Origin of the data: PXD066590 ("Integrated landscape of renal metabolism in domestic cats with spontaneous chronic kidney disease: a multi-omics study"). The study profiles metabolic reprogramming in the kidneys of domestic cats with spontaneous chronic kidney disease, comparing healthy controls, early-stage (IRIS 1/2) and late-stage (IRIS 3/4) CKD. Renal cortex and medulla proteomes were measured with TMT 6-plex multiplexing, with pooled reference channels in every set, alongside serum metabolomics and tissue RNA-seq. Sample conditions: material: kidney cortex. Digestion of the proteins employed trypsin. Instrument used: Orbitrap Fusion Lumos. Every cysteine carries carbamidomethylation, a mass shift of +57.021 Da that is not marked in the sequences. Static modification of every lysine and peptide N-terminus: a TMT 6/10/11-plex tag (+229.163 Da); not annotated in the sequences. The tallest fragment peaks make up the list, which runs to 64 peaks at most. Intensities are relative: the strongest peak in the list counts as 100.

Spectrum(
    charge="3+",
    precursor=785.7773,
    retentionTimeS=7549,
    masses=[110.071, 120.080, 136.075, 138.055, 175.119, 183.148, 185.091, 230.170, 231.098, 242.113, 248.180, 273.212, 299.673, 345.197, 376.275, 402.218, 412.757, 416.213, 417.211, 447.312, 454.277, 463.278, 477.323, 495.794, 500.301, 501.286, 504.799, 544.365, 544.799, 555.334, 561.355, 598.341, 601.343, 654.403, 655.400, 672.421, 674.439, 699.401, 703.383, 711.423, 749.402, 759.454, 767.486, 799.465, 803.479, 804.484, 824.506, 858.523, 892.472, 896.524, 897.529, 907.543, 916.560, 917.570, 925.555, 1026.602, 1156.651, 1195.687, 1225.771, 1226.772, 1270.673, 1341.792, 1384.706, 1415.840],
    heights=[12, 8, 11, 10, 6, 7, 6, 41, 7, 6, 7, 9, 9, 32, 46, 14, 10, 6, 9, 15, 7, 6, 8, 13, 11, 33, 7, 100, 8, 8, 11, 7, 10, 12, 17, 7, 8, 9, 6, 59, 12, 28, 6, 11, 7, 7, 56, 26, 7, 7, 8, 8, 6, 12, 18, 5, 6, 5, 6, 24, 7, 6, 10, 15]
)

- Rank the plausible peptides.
  - GDVPILTTEDNIVSQPAK	high

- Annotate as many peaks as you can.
    544.365 y3+
  711.423 b5+
  824.506 b6+
  376.275 y1+
  230.170 cleaved tag
  501.286 b3+
  759.454 y5+
  858.523 y6+
  925.555 b7+
  655.400 y4-NH3+
  447.312 y2+
  402.218 b2+
  1384.706 b11+
  907.543 b7-H2O+
  1270.673 b10+
  672.421 y4+
  231.098 int TE
  598.341 b4+
  1026.602 b8+

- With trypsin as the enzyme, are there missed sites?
  No missed sites.

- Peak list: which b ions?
  b2, b3, b4, b5, b6, b7, b8, b10 and b11.

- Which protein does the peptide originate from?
  Metaxin (MTX3, A0ABI7YRI6), residues 51 to 68.